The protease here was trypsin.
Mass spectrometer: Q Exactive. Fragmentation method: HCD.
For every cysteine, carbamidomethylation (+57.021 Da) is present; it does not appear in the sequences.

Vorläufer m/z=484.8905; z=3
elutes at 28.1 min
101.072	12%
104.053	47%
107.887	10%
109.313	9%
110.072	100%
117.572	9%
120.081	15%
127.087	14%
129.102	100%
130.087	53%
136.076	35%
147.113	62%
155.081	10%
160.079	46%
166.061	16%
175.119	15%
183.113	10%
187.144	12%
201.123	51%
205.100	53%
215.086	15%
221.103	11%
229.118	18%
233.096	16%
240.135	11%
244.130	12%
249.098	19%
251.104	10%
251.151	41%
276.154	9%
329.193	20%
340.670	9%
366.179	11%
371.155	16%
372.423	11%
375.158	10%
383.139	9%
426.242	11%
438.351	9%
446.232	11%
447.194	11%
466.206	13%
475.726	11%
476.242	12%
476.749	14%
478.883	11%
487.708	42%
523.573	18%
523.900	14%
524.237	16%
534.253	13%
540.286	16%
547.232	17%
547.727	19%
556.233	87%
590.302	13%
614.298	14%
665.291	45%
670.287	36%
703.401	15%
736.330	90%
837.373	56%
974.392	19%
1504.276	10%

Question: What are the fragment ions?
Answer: y1 +K (147.113); y2 +E (276.154); y4 +EA (476.242); y8 (974.392); y8++ (487.708); y9++ +H (556.233); y9+++ (371.155); y11++ +DI (670.287); y11+++ (447.194); b2 +ID (229.118); b4++ +IH (240.135); y1-H2O (129.102); y1-NH3 (130.087); y9-H2O++ (547.232); y9-NH3++ (547.727); a2 (201.123); parent-H2O+++ (478.883); DIH internal (366.179); H immonium (110.072)

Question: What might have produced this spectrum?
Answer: IDIHSCNHEAEK
Estimated probability: 99%
Next best: none close
Probably mixed in: MTAMDNASK, 2+, precursor 484.72. Ions: b2 (233.096); y5 (534.253); y6 (665.291); y7 (736.330); y8 (837.373)